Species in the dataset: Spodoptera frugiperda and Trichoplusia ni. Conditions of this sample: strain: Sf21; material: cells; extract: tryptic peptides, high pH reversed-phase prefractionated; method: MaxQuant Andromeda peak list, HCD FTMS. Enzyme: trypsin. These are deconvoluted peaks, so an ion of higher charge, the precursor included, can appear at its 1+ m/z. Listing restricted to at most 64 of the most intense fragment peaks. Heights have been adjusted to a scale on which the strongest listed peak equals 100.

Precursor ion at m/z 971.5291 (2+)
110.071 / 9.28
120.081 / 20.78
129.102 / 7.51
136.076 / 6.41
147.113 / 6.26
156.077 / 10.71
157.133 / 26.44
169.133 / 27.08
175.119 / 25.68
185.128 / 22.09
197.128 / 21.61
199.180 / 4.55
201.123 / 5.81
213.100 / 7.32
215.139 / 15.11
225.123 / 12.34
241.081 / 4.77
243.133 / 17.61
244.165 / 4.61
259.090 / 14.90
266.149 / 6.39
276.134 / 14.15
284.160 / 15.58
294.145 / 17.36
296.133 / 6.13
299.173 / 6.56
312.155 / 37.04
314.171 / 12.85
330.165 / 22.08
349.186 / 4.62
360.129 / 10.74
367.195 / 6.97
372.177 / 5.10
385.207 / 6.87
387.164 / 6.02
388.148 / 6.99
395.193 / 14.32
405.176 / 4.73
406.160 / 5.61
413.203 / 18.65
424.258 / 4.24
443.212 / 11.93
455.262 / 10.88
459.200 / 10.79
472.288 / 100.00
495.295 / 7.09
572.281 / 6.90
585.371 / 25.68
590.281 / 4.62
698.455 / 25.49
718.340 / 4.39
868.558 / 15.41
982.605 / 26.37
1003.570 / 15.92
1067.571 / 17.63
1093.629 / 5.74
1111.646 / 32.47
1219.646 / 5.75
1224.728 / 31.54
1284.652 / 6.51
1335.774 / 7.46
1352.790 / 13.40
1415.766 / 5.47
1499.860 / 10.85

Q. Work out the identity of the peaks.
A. 175.119 [y1 +R], 472.288 [y4 +PSL], 585.371 [y5 +L], 698.455 [y6 +L], 868.558 [y8 +GI], 982.605 [y9 +N], 1111.646 [y10 +E], 1224.728 [y11 +L], 1352.790 [y12 +Q], 1499.860 [y13 +F], 185.128 [b2 +AI], 314.171 [b3 +E], 443.212 [b4 +E], 590.281 [b5 +F], 718.340 [b6 +Q], 455.262 [y4-NH3], 1093.629 [y10-H2O], 157.133 [a2], 201.123 [int SL], 215.139 [int IE-CO], 225.123 [int IE-H2O], 241.081 [int EE-H2O], 243.133 [int IE], 259.090 [int EE], 276.134 [int FQ], 372.177 [int IEE], 387.164 [int EFQ-H2O], 388.148 [int EEF-H2O], 405.176 [int EFQ], 406.160 [int EEF], 120.081 [imm F]

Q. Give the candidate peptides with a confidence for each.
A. AIEEFQLENGILLPSLR
Confidence: fairly confident, 90%

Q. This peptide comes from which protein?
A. Negative elongation factor B (LOC118266036, A0A2H1WV41, Spodoptera frugiperda), residues 36 to 52; the same sequence is also encoded elsewhere (other genes: 1).

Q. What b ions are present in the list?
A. b2, b3, b4, b5 and b6.

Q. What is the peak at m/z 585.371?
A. m/z 585.371 is y5: the last 5 residues (LPSLR), charge 1+.

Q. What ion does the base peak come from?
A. Ion: y4. m/z: 472.288. Corresponds to the last 4 residues (PSLR), charge 1+.